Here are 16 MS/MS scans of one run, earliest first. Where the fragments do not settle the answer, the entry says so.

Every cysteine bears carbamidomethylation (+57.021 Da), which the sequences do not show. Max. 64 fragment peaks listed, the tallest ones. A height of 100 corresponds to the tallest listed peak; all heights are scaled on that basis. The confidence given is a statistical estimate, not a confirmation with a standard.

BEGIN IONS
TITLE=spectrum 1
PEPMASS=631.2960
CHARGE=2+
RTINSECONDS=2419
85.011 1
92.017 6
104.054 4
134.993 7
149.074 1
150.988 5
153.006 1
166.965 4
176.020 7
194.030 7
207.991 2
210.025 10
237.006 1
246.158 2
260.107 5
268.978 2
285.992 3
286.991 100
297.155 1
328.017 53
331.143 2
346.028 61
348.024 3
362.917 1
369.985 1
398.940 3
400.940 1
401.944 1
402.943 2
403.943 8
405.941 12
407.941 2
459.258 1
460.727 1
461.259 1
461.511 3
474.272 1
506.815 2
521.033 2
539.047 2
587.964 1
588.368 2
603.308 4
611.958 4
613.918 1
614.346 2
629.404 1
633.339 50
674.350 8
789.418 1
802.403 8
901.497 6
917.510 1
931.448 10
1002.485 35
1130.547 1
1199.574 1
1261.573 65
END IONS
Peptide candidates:
- MQAEQAELDAR: firm, 99%
Intensity explained: 15%; Order not fixed by the main ion series: L8-D9, A10-R11
Annotated peaks: 104.054 -> immonium M | 246.158 -> y2 | 260.107 -> b2 | 331.143 -> b3 | 474.272 -> y4 | 603.308 -> y5 | 674.350 -> y6 | 802.403 -> y7 | 931.448 -> y8 | 1002.485 -> y9 | 1130.547 -> y10

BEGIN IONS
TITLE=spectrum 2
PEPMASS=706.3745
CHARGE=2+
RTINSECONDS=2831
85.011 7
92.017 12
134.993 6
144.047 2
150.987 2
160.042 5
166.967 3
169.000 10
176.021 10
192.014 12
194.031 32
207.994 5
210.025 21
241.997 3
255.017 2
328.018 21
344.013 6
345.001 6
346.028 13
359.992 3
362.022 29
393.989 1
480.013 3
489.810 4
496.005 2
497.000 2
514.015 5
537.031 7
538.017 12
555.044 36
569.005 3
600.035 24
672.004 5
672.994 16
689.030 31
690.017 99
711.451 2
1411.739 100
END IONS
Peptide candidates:
- TTRELYAESLTK: tentative, 60%
- something unlisted: tentative, 40%
Annotated peaks: 1411.739 -> precursor

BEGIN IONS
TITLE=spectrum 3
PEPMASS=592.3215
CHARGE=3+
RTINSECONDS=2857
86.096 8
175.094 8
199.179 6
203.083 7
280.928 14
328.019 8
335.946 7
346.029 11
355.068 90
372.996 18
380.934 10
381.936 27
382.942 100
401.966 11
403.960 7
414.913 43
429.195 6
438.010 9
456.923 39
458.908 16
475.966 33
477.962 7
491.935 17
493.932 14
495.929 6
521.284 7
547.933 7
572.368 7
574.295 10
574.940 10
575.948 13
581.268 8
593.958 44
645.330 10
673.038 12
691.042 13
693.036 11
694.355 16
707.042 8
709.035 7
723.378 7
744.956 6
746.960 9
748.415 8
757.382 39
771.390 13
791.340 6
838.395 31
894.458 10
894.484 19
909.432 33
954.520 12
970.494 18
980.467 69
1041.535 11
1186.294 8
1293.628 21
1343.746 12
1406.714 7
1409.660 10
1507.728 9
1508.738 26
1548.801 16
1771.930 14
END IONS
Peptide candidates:
- LLAALHSDAPQTPRER: good, 90%
Intensity explained: 6%; Order not fixed by the main ion series: H6-D8, A9-R16
Annotated peaks: 86.096 -> immonium L/I | 199.179 -> a2 | 954.520 -> y8 | 1293.628 -> y11 | 1406.714 -> y12 | 1548.801 -> y14

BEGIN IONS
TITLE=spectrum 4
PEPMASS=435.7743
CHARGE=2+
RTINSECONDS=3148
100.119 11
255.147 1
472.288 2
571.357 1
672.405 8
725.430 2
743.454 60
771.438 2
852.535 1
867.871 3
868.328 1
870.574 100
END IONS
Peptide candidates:
- VISVSPLR: good, 90%
Intensity explained: 1%; Organism: Pseudomonas fluorescens; Order not fixed by the main ion series: V1-S3, S5-R8
Annotated peaks: 472.288 -> y4 | 571.357 -> y5

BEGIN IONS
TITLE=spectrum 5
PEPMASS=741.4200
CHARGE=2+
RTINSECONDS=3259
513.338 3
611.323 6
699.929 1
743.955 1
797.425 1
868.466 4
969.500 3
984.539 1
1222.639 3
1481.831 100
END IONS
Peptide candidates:
- KLQQGDDLAPGVLK: tentative, 60%
- something unlisted: tentative, 40%
Annotated peaks: 513.338 -> y5 | 969.500 -> b9 | 984.539 -> y10 | 1222.639 -> b12 | 1481.831 -> precursor

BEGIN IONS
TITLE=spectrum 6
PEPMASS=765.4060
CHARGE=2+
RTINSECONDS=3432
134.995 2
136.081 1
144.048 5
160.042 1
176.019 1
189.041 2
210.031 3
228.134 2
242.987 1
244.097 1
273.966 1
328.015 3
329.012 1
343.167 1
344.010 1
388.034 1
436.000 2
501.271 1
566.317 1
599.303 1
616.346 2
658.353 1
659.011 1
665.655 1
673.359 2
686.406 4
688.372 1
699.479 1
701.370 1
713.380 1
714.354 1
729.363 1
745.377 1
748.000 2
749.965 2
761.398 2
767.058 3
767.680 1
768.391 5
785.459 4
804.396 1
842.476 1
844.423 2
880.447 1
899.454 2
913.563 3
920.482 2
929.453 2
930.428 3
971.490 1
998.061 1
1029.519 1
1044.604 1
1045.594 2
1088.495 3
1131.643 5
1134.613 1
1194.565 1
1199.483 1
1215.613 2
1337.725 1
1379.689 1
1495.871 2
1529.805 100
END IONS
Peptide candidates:
- INEEMKVAAANALR: good, 90%
Intensity explained: 54%; Order not fixed by the main ion series: I1-N2, A8-R14
Annotated peaks: 228.134 -> b2 | 686.406 -> y7 | 785.459 -> y8 | 844.423 -> b7 | 913.563 -> y9 | 1044.604 -> y10 | 1529.805 -> precursor

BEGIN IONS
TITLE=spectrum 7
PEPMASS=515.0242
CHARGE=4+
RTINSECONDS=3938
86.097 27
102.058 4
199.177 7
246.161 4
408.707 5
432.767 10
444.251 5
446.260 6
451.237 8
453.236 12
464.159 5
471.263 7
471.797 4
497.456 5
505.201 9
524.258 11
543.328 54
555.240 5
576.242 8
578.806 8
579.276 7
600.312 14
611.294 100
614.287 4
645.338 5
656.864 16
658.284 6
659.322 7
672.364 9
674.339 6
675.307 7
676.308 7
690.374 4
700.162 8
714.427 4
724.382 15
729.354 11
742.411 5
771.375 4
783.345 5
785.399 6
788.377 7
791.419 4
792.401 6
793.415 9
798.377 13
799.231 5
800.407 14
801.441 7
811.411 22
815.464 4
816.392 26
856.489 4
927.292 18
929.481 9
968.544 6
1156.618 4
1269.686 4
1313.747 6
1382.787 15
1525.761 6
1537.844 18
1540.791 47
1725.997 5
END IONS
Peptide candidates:
- FDGNAAVLLNNKQEPIGTR: good, 90%
Intensity explained: 22%; Organism: Pseudomonas fluorescens; Order not fixed by the main ion series: F1-A5, N10-Q13, P15-R19
Annotated peaks: 86.097 -> immonium L/I | 505.201 -> b5 | 543.328 -> y5 | 576.242 -> b6 | 578.806 -> y10 2+ | 658.284 -> b7-NH3 | 672.364 -> y6 | 675.307 -> b7 | 771.375 -> b8-NH3 | 1156.618 -> y10 | 1269.686 -> y11 | 1382.787 -> y12
Apparently also in the isolation window: RISNEESISAMFR, 3+, precursor 513.92. Ions: 471.263 -> b4 | 600.312 -> b5 | 611.294 -> y5 | 724.382 -> y6 | 729.354 -> b6 | 811.411 -> y7

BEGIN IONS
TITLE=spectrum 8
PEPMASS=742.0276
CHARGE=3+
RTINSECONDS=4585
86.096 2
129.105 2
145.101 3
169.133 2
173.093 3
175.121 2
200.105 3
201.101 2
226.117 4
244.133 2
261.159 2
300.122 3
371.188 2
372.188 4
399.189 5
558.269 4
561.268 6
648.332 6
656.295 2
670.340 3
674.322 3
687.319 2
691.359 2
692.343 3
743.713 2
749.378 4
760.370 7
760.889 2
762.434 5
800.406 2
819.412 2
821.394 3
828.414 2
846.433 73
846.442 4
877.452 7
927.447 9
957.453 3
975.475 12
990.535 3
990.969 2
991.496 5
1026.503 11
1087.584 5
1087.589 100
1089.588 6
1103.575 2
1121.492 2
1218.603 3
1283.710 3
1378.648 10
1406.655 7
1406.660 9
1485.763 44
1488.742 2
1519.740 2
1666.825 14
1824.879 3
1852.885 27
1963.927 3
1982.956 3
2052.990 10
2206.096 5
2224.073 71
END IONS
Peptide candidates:
- ATAQWFIGMDKEPTSGDTLR: firm, 99%
Intensity explained: 52%; Order not fixed by the main ion series: A1-T2, G8-M9, S15-L19
Annotated peaks: 86.096 -> immonium L/I | 173.093 -> b2 | 175.121 -> y1 | 226.117 -> b3-H2O | 244.133 -> b3 | 372.188 -> b4 | 558.269 -> b5 | 648.332 -> y6 | 687.319 -> b6-H2O | 749.378 -> y7 | 760.370 -> y14 2+ | 800.406 -> b7-H2O | 828.414 -> y8-H2O | 846.433 -> y8 | 957.453 -> y9-H2O | 975.475 -> y9 | 990.969 -> y17 2+ | 1026.503 -> y18 2+ | 1103.575 -> y10 | 1121.492 -> b10 | 1218.603 -> y11 | 1378.648 -> b12 | 1406.660 -> y13 | 1519.740 -> y14 | 1666.825 -> y15 | 1852.885 -> y16 | 1963.927 -> y17-NH3 | 2224.073 -> precursor

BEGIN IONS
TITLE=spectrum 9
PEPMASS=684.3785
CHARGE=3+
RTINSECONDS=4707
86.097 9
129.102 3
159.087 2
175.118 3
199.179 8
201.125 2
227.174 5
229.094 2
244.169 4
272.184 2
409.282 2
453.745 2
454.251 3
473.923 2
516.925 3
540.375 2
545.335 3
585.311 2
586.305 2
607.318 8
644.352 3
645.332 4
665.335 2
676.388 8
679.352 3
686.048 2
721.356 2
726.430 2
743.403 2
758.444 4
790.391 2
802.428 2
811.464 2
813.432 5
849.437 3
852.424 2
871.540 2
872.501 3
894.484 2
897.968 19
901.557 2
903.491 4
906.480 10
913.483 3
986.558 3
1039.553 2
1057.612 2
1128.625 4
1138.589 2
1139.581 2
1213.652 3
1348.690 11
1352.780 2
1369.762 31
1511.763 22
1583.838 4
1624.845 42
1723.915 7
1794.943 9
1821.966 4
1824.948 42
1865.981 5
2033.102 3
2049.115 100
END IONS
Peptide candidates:
- LLTVLYPATGDTRQYALR: good, 90%
Intensity explained: 34%; Organism: Pseudomonas fluorescens; Order not fixed by the main ion series: P7-A8, T9-D11, T12-L17
Annotated peaks: 86.097 -> immonium L/I | 175.118 -> y1 | 199.179 -> a2 | 227.174 -> b2 | 409.282 -> b4-H2O | 454.251 -> y7 2+ | 540.375 -> b5 | 871.540 -> b8 | 1348.690 -> y12 | 1511.763 -> y13 | 1624.845 -> y14 | 1723.915 -> y15 | 1824.948 -> y16

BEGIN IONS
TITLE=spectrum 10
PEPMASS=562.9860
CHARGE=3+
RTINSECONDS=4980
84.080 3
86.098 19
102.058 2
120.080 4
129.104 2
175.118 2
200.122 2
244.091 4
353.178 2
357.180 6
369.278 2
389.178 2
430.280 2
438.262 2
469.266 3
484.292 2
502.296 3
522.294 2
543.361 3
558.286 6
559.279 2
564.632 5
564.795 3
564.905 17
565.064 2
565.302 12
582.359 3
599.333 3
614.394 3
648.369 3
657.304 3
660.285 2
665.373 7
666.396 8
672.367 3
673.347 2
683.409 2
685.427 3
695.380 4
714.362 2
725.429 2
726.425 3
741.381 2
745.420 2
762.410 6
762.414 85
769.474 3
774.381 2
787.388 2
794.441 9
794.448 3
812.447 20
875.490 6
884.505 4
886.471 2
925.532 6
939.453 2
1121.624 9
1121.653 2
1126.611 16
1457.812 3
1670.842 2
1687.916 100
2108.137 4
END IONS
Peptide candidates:
- QQIVITELPYQLNK: good, 90%
Intensity explained: 35%; Organism: Pseudomonas fluorescens; Order not fixed by the main ion series: Q1-I5, P9-Y10, Q11-K14
Annotated peaks: 84.080 -> immonium K-NH3 | 86.098 -> immonium L/I | 353.178 -> b3-NH3 | 389.178 -> internal-PYQ | 502.296 -> y4 | 582.359 -> b5 | 683.409 -> b6 | 762.414 -> y6 | 794.441 -> b7-H2O | 812.447 -> b7 | 875.490 -> y7 | 925.532 -> b8

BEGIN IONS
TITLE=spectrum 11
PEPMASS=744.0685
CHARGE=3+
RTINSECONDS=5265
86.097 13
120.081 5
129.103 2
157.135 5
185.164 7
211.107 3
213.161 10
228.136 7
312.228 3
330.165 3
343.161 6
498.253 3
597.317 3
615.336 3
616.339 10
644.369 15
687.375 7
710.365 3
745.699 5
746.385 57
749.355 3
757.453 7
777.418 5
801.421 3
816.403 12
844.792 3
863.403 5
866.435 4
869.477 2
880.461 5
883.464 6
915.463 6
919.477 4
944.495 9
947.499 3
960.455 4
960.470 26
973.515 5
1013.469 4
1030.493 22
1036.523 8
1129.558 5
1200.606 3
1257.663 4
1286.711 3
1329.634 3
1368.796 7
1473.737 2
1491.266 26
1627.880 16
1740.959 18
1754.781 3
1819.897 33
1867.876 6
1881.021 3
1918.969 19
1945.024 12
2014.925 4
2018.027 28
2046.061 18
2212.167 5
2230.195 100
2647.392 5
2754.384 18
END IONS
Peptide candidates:
- ALTGM(+15.99)LGSDVRENILGIAEVR: good, 90%
Intensity explained: 35%; Organism: Pseudomonas fluorescens; Order not fixed by the main ion series: A1-L2, G7-D9, V10-I14, G16-R21
Annotated peaks: 86.097 -> immonium L/I | 157.135 -> a2 | 644.369 -> y6 | 757.453 -> y7 | 777.418 -> y14-NH3 2+ | 944.495 -> y17 2+ | 1368.796 -> y12 | 1473.737 -> b14 | 1627.880 -> y15 | 1740.959 -> y16 | 1881.021 -> y18-CH4SO | 1945.024 -> y18 | 2046.061 -> y19 | 2230.195 -> precursor
Apparently also in the isolation window: VLVVGYDNIEAIKPMLQDGR, 3+, precursor 744.07. Ions: 213.161 -> b2 | 312.228 -> b3 | 816.403 -> y7 | 1257.663 -> y11 | 1819.897 -> y16 | 1918.969 -> y17 | 2018.027 -> y18

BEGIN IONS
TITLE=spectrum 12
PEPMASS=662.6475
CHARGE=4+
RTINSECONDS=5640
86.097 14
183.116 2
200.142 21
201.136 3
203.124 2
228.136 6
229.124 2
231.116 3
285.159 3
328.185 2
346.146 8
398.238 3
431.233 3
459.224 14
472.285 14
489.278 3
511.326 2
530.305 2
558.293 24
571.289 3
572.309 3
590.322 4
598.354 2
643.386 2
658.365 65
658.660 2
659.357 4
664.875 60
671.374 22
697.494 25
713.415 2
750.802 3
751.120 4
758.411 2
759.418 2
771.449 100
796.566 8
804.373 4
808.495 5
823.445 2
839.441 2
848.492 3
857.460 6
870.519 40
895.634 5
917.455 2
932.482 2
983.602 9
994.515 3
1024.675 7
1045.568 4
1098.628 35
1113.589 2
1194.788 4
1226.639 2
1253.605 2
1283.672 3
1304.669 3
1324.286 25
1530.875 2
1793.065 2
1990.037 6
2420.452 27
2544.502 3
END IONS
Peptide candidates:
- NLGLLSEKPVTTAEGLEVVPLKLVK: good, 90%
Intensity explained: 24%; Order not fixed by the main ion series: N1-L2, E7-K8, P9-E14, G15-L16, P20-K25
Annotated peaks: 86.097 -> immonium L/I | 200.142 -> a2 | 228.136 -> b2 | 285.159 -> b3 | 398.238 -> b4 | 511.326 -> b5 | 598.354 -> b6 | 697.494 -> y6 | 796.566 -> y7 | 895.634 -> y8 | 1024.675 -> y9 | 1194.788 -> y11 | 1324.286 -> precursor 2+ | 1793.065 -> y17 | 2420.452 -> y23

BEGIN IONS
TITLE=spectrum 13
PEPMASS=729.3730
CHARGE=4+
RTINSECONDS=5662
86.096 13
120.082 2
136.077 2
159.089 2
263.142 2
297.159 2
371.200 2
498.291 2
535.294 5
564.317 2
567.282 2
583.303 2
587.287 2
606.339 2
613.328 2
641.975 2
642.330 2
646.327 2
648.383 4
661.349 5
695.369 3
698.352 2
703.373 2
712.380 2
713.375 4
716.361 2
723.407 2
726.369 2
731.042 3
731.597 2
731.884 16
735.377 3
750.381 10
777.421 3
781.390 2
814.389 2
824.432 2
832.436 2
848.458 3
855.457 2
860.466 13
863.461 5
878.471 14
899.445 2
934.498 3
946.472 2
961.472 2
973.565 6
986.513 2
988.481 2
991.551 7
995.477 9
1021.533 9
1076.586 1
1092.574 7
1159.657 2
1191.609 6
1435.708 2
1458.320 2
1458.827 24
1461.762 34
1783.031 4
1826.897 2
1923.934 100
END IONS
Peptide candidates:
- HAIGGVLETLPAQMAFLCPNVNSYRR: good, 90%
Intensity explained: 48%; Order not fixed by the main ion series: H1-V6, M14-V21, N22-R26
Annotated peaks: 86.096 -> immonium L/I | 120.082 -> immonium F | 136.077 -> immonium Y | 535.294 -> b6 | 641.975 -> y16 3+ | 648.383 -> b7 | 695.369 -> y5 | 777.421 -> b8 | 814.389 -> y13 2+ | 860.466 -> b9-H2O | 878.471 -> b9 | 946.472 -> b18-H2O 2+ | 973.565 -> b10-H2O | 988.481 -> y8-NH3 | 991.551 -> b10 | 1159.657 -> b12 | 1826.897 -> y15 | 1923.934 -> y16

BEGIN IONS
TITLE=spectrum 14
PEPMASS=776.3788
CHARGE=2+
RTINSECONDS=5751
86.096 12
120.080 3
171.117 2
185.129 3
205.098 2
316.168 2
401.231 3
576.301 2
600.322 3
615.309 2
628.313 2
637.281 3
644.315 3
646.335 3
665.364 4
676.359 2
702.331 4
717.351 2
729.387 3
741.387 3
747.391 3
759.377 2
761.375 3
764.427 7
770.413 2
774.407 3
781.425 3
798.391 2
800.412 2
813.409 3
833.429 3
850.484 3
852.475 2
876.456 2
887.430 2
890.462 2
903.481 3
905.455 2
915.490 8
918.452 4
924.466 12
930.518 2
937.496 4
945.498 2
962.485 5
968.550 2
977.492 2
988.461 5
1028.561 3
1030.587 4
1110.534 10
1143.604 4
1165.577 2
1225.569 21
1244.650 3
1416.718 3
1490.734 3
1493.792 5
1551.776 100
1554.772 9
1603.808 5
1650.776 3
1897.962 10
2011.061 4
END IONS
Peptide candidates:
- VGGIDWCVTEFIR: good, 90%
Intensity explained: 51%; Order not fixed by the main ion series: V1-I4, E10-R13
Annotated peaks: 86.096 -> immonium L/I | 120.080 -> immonium F | 628.313 -> b6 | 665.364 -> y5 | 764.427 -> y6 | 924.466 -> y7 | 988.461 -> b9 | 1110.534 -> y8 | 1225.569 -> y9 | 1551.776 -> precursor

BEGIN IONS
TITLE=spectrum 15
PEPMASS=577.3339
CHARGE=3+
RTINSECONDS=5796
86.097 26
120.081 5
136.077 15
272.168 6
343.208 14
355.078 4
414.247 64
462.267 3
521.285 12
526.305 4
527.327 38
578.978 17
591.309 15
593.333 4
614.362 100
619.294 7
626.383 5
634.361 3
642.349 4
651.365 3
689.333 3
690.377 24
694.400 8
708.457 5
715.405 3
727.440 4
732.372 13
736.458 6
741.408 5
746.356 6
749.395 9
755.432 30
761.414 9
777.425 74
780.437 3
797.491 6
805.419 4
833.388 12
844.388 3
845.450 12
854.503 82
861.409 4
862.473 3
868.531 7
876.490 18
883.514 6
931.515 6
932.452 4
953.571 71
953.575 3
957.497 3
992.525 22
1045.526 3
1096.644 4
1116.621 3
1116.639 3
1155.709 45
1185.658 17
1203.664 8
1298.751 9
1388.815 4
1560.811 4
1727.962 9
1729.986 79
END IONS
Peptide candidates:
- DLGKIDLVVYSLAAPR: firm, 99%
Intensity explained: 67%; Organism: Pseudomonas fluorescens; Order not fixed by the main ion series: D1-I5, P15-R16
Annotated peaks: 86.097 -> immonium L/I | 136.077 -> immonium Y | 272.168 -> y2 | 343.208 -> y3 | 414.247 -> y4 | 527.327 -> b5 | 593.333 -> b11-H2O 2+ | 614.362 -> y6 | 642.349 -> b6 | 694.400 -> b13 2+ | 727.440 -> a7 | 755.432 -> b7 | 777.425 -> y7 | 854.503 -> b8 | 876.490 -> y8 | 953.571 -> b9 | 1116.621 -> b10 | 1185.658 -> b11-H2O | 1203.664 -> b11 | 1298.751 -> b12-H2O | 1729.986 -> precursor

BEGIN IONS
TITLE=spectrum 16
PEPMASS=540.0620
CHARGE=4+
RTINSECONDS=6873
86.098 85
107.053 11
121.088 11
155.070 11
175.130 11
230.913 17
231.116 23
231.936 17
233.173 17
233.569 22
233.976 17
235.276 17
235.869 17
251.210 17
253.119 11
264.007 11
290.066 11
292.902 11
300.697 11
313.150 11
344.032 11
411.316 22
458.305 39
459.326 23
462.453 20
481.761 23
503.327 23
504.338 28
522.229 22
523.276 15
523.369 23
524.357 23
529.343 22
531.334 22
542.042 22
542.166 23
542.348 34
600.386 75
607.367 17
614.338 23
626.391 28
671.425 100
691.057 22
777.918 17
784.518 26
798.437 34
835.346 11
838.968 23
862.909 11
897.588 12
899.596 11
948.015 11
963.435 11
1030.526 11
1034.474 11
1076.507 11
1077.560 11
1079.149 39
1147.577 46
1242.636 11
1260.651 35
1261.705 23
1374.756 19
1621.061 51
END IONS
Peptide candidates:
- LAKLDAGEYDAIILAAAGLIR: good, 90%
Intensity explained: 35%; Organism: Pseudomonas fluorescens; Order not fixed by the main ion series: L1-E8, Y9-D10, G18-R21
Annotated peaks: 86.098 -> immonium L/I | 300.697 -> y6 2+ | 458.305 -> y4 | 529.343 -> y5 | 600.386 -> y6 | 671.425 -> y7 | 784.518 -> y8 | 798.437 -> b8 | 897.588 -> y9 | 1076.507 -> b10 | 1147.577 -> b11 | 1242.636 -> b12-H2O | 1260.651 -> b12

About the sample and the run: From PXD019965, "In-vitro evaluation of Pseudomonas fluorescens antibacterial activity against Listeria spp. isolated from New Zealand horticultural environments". The sample analysed here came from Pseudomonas fluorescens. Recorded for this sample: material: cells; medium: BHI broth; time: 24 h growth; extract: whole-cell lysate, tryptic digest. Digest: trypsin. MS/MS acquired on TripleTOF 6600.